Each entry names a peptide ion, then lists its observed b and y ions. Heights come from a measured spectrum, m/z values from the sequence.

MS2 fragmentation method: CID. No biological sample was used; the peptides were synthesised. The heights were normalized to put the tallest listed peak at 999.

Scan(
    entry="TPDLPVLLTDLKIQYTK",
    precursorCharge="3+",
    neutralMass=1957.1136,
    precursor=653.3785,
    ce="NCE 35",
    productMz=[199.11, 314.13, 390.73, 411.22, 427.22, 447.28, 504.79, 524.27, 539.28, 555.31, 611.86, 623.34, 668.40, 717.93, 736.42, 766.46, 780.46, 823.00, 849.51, 880.51, 893.55, 929.04, 1008.57, 1065.58, 1109.62, 1222.70],
    int=[33, 119, 22, 43, 98, 130, 11, 11, 43, 43, 54, 33, 76, 33, 33, 999, 54, 196, 22, 467, 33, 152, 33, 43, 54, 22],
    ion=["b2", "b3", "y6^2", "y3", "b4", "y7^2", "y8^2", "b5", "y4", "y9^2", "y10^2", "b6", "y11^2", "y12^2", "b7", "y13^2", "y6", "y14^2", "b8", "y15^2", "y7", "y16^2", "y8", "b10", "y9", "y10"]
)

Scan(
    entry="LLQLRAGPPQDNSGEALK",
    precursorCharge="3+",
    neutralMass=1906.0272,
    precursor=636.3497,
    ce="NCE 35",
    productMz=[227.18, 355.23, 425.27, 468.32, 473.80, 517.30, 529.76, 537.82, 578.29, 595.34, 604.33, 606.80, 624.42, 652.36, 695.46, 718.37, 720.37, 752.48, 776.91, 824.43, 833.40, 840.94, 849.53, 880.97, 897.48, 961.46, 1058.51],
    int=[60, 50, 30, 10, 20, 20, 20, 30, 450, 30, 30, 70, 110, 10, 40, 40, 150, 260, 360, 30, 190, 999, 10, 30, 60, 10, 40],
    ion=["b2", "b3", "b8^2", "b4", "b9^2", "y5", "y10^2", "b10^2", "y11^2", "b11^2", "y6", "y12^2", "b5", "b12^2", "b6", "y7", "y14^2", "b7", "y15^2", "b16^2", "y8", "y16^2", "b8", "b17^2", "y17^2", "y9", "y10"]
)

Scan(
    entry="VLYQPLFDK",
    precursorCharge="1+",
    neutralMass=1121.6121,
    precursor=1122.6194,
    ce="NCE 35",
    productMz=[376.22, 409.21, 504.28, 522.29, 601.33, 619.34, 714.42, 747.40, 861.49, 910.47, 976.51, 1023.55],
    int=[20, 80, 30, 20, 150, 999, 60, 30, 110, 220, 100, 30],
    ion=["b3", "y3", "b4", "y4", "b5", "y5", "b6", "y6", "b7", "y7", "b8", "y8"]
)

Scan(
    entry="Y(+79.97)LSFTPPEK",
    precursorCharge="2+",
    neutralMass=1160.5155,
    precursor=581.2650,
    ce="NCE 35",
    productMz=[357.12, 373.21, 444.15, 470.26, 571.31, 591.22, 692.27, 718.38, 789.32, 805.41, 1015.42],
    int=[500, 30, 200, 999, 569, 30, 410, 210, 10, 929, 40],
    ion=["b2", "y3", "b3", "y4", "y5", "b4", "b5", "y6", "b6", "y7", "b8"]
)

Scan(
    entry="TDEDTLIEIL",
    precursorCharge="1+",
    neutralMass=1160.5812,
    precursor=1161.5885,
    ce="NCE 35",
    productMz=[675.28, 701.44, 788.37, 816.47, 917.41, 1030.49],
    int=[70, 40, 190, 20, 430, 999],
    ion=["b6", "y6", "b7", "y7", "b8", "b9"]
)